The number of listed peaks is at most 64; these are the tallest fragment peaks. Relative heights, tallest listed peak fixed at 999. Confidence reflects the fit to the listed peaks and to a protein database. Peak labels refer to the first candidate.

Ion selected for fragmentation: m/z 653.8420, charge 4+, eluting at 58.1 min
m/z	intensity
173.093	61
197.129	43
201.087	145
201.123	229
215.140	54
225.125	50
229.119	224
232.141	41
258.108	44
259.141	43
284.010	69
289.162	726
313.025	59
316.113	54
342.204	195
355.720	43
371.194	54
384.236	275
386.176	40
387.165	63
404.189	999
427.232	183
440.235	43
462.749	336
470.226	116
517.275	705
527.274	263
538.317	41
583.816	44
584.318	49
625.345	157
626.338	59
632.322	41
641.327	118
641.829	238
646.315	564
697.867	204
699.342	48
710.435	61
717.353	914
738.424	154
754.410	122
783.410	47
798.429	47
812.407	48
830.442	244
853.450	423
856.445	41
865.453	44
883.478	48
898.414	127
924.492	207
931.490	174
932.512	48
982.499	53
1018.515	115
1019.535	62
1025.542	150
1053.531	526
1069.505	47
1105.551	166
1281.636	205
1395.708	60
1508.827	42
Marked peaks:
232.141  y2
289.162  y3
404.189  y4
517.275  y5
259.141  y5²⁺
646.315  y6
717.353  y7
830.442  y8
931.490  y9
1018.515  y10
1105.551  y11
384.236  b4
538.317  b6
625.345  b7
738.424  b8
853.450  b9
427.232  b9²⁺
924.492  b10
462.749  b10²⁺
1053.531  b11
527.274  b11²⁺
583.816  b12²⁺
1281.636  b13
641.327  b13²⁺
697.867  b14²⁺
754.410  b15²⁺
386.176  y4-H2O
387.165  y4-NH3
699.342  y7-H2O
632.322  b13-H2O²⁺
710.435  a8
1025.542  a11
173.093  internal AE-CO
197.129  internal TL-H2O
201.087  internal AE
201.123  internal SL
215.140  internal TL
229.119  internal LD
316.113  internal DAE
342.204  internal IDL
470.226  internal PGSLD
584.318  b12²⁺ isotope
Proposed peptides:
1) GGLRPGSLDAEIDLLSSTLAELN[Deamidated]GGR (high)
PTMs: deamidation on N23; Formula: C110H186N32O41; Source protein: Thyroid receptor-interacting protein 6 (TRIP6, Q15654); Position in protein: 86-111; Neutral mass: 2611.339 Da; Order not fixed by the main ion series: G1-R4, P5-G6, G25-R26

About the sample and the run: The biological material was derived from Homo sapiens. Proteins were digested with trypsin. Fragmentation method: HCD.